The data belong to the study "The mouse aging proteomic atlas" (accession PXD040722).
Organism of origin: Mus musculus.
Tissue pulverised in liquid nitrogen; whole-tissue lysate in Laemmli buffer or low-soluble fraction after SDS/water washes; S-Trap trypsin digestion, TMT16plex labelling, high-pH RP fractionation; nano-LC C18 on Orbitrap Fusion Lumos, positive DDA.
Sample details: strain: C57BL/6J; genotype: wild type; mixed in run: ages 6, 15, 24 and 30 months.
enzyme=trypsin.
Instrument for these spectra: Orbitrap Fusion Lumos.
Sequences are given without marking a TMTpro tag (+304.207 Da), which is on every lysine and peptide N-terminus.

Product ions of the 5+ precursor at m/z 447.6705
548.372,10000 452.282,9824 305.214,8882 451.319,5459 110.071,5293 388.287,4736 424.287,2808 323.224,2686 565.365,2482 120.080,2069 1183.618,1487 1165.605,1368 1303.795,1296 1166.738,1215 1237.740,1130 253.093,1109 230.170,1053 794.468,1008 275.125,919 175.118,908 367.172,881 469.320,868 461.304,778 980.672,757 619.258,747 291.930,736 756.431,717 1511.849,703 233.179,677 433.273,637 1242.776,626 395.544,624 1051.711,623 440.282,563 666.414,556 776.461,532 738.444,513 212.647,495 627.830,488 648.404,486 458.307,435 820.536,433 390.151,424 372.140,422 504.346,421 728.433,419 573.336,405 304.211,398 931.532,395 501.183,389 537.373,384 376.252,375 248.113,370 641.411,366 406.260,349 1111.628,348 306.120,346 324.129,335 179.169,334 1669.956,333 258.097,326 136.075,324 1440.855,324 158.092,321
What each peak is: [(451.319, "y1"), (548.372, "y2"), (980.672, "y3"), (1051.711, "y4"), (1166.738, "y5"), (1303.795, "y6"), (1440.855, "y7"), (1669.956, "y9"), (452.282, "b1"), (565.365, "b2"), (666.414, "b3"), (794.468, "b4"), (931.532, "b5"), (1183.618, "b7"), (627.830, "b8++"), (648.404, "b3-H2O"), (776.461, "b4-H2O"), (1165.605, "b7-H2O"), (424.287, "a1"), (537.373, "a2"), (253.093, "HD internal"), (275.125, "HH internal"), (324.129, "HDA internal"), (367.172, "TQH internal"), (390.151, "HHD internal"), (504.346, "AK internal"), (756.431, "HDAK internal"), (110.071, "immonium H"), (120.080, "immonium F"), (305.214, "intact tag")]
Plausible peptides:
  FLTQHHDAKPK (almost certain)
Molecular formula: C84[13C]21H167N21[15N]6O25; Intensity explained: 72%; Protein match: Angiogenin (Ang, P21570); Location: 33-43; Precursor neutral mass: 2233.316 Da